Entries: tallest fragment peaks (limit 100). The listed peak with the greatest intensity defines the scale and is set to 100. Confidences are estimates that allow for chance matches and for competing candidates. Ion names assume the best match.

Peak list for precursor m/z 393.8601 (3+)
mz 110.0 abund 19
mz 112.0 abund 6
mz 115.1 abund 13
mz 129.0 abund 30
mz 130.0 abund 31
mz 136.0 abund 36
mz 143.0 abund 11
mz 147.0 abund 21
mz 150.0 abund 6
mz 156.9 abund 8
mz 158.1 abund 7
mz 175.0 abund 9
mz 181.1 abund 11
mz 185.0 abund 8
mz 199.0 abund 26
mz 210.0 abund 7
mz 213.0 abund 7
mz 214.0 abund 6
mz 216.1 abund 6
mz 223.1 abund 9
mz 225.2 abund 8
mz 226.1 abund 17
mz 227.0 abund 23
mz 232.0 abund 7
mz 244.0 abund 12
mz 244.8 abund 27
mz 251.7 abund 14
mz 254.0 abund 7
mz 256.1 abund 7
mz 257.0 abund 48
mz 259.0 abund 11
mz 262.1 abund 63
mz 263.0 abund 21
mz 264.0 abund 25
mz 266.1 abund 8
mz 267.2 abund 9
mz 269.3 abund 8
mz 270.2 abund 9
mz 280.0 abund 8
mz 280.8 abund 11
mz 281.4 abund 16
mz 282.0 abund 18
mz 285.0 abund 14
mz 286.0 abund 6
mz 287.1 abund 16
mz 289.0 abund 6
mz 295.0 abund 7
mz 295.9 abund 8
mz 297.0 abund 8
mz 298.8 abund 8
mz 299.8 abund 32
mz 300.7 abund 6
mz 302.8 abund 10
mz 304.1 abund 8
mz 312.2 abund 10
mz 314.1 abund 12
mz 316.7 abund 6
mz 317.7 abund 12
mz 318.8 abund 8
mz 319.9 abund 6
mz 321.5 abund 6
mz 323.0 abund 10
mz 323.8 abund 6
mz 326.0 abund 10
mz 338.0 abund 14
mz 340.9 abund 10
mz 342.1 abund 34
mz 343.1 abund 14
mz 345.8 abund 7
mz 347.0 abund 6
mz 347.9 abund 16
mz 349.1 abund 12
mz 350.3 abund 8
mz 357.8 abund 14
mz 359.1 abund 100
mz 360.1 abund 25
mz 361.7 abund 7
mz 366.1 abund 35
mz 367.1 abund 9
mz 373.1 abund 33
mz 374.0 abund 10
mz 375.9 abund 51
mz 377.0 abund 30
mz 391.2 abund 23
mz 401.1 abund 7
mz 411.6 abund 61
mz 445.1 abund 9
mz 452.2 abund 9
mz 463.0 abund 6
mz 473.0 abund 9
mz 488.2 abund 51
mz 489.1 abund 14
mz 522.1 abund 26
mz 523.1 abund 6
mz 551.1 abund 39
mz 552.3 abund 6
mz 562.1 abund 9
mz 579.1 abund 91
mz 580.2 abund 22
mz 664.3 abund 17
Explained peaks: {"y1 +K": 147.0, "y2 +D": 262.1, "y3 +E": 391.2, "y4 +P": 488.2, "y7++ +YGL": 411.6, "b3 +RSD": 359.1, "b4 +Y": 522.1, "b5 +G": 579.1, "b2-H2O": 226.1, "b3-NH3": 342.1, "a2": 216.1, "a1 or y1-H2O": 129.0, "imm Y": 136.0, "b3 iso1": 360.1, "y4 iso1": 489.1, "b4 iso1": 523.1, "b5 iso1": 580.2}
Peptide call: RSDYGLPEDK [secure]
Calculated mass: 1178.5568 Da
Precursor error: +1.4 ppm
Explained intensity: 37%
Bonds covered: 7 of 9
Precursor neutral mass: 1178.558 Da

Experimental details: The sample was obtained from Arabidopsis thaliana. The study asks how the O-glycosyltransferases SECRET AGENT (O-GlcNAc) and SPINDLY (O-fucose) modify the transcription factor SPATULA during Arabidopsis style development. SPT–sYFP was immunoprecipitated from young inflorescences of a complementation line and of sec-5 and spy-3 mutant backgrounds, gel-separated, and the SPT band analysed for glycosylated N-terminal peptides; in vitro glycosylation assays were also analysed. The sample was digested using trypsin. The instrument was Orbitrap Fusion, and the fragmentation method was HCD. Fragments were measured at unit resolution, so match them within 0.5 m/z.